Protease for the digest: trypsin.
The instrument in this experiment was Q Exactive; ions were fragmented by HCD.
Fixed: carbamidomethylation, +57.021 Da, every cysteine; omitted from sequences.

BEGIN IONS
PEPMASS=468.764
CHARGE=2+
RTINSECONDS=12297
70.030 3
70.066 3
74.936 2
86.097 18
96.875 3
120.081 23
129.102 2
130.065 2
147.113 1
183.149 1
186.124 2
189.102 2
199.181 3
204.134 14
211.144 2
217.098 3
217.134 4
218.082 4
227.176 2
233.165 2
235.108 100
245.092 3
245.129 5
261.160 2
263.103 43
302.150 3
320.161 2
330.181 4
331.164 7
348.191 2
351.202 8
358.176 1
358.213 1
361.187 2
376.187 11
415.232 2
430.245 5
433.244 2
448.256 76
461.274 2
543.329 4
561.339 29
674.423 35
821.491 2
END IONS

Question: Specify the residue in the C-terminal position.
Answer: Lysine [K].

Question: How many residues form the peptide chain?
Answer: Peptide length = 8 residues.

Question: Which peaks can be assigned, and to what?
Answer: 147.113 is y1, 261.160 is y2, 561.339 is y5, 674.423 is y6, 821.491 is y7, 263.103 is b2, 376.187 is b3, 129.102 is y1-18, 543.329 is y5-18, 245.092 is b2-18, 358.176 is b3-18, 235.108 is a2, 348.191 is a3, 415.232 is AKTN internal, 86.097 is imm. L/I, 120.081 is imm. F

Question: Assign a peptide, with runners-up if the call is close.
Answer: DFIAKTNK, fairly confident, 95%

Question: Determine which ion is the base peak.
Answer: That peak, m/z 235.108, is a2: the first 2 residues (DF), charge 1+, minus CO.

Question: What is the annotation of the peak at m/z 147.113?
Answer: The ion y1 gives the peak at m/z 147.113; it corresponds to the last residue (K), charge 1+.